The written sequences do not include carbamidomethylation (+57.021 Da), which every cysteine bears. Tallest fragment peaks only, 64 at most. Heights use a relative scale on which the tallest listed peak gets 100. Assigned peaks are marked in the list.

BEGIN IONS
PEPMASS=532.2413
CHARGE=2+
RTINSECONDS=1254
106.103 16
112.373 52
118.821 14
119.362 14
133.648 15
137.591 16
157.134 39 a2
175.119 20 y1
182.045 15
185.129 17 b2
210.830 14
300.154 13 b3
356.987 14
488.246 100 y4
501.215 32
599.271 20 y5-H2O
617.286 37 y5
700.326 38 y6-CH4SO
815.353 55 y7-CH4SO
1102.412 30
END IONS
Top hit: ALDM(ox)EPSER
Certainty: near certain, 99%
Competing matches: nothing close
Modified residues: oxidation on M4; Calculated monoisotopic mass: 1062.4652 Da; Mass error: +2.7 ppm; Bonds covered: 5 of 8; Source protein: TPR domain-containing protein (TPE_2396, S5ZWS9); Position in protein: 686-694; Residues whose order the peaks leave open: A1-L2, P6-E8

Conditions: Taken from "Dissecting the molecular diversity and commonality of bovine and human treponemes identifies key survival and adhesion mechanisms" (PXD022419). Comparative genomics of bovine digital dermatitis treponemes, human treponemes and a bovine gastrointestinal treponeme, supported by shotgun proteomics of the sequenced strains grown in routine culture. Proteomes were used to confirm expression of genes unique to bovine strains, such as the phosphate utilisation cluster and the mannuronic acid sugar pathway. Sample conditions: organism: Treponema pedis; material: cell pellet. Digestion was done with trypsin. Acquired on Q Exactive.